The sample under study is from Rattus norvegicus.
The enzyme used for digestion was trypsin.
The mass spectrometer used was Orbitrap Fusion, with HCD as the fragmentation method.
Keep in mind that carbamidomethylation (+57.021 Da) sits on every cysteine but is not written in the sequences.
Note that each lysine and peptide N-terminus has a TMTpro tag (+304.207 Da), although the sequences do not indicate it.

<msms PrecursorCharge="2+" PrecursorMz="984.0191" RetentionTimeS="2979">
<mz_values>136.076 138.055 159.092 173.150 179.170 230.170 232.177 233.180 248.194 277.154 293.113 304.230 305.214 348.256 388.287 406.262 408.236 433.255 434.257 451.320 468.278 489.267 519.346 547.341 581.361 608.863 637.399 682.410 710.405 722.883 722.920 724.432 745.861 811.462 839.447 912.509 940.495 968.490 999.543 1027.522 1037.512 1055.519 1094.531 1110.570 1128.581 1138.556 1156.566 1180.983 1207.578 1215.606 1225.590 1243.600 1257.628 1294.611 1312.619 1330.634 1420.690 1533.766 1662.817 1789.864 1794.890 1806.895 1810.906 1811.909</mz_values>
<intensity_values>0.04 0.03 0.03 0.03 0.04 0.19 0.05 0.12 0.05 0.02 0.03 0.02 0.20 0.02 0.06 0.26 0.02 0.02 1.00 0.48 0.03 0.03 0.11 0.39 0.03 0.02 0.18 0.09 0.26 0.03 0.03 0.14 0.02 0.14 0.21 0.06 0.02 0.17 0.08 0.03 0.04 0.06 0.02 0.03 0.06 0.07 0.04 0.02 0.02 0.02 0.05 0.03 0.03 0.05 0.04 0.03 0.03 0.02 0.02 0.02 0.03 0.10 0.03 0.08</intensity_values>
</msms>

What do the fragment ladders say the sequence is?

A precursor at m/z 984.0191 with charge 2+ means a neutral mass of 1966.024 Da.

We read the y series from the C-terminus, starting from water plus a proton (19.018):
y1 451.320: +432.302 = K(+304.21)
y2 637.399: +186.079 = W
y3 724.432: +87.033 = S
y4 811.462: +87.030 = S
y5 912.509: +101.047 = T
y6 999.543: +87.034 = S
y7 1128.581: +129.038 = E
y8 1257.628: +129.047 = E
y9 1420.690: +163.062 = Y
y10 1533.766: +113.076 = L/I
The last y ion falls 433.26 short of MH+, which corresponds to E with the terminal +304.21

The b-ion series, read from the N-terminus, with a start of 1.007 (one proton):
b1 434.257: +433.250 = E with the terminal +304.21
b2 547.341: +113.084 = L/I
b3 710.405: +163.064 = Y
b4 839.447: +129.042 = E
b5 968.490: +129.043 = E
b6 1055.519: +87.029 = S
b7 1156.566: +101.047 = T
b8 1243.600: +87.034 = S
b9 1330.634: +87.034 = S
What remains between the final b ion and the whole peptide (MH+, less water)? 618.39 = a gap (could be K(+304.21) + W, in either order)

This spectrum was matched to EIYEESTSSWK, which has a computed mass of 1966.018 Da. Caveat: nothing in these steps tells L from I.

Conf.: confident, 99%
Fragment ions:
mz,ion
451.320,y1
637.399,y2
724.432,y3
811.462,y4
912.509,y5
999.543,y6
1128.581,y7
1257.628,y8
1420.690,y9
1533.766,y10
434.257,b1
547.341,b2
710.405,b3
839.447,b4
968.490,b5
1055.519,b6
1156.566,b7
1243.600,b8
1330.634,b9
1110.570,y7-18
1037.512,b6-18
1138.556,b7-18
1225.590,b8-18
1312.619,b9-18
406.262,a1
519.346,a2
682.410,a3
940.495,a5
1027.522,a6
1215.606,a8
277.154,int IY
293.113,int YE
136.076,Imm-Y
159.092,Imm-W
305.214,cleaved tag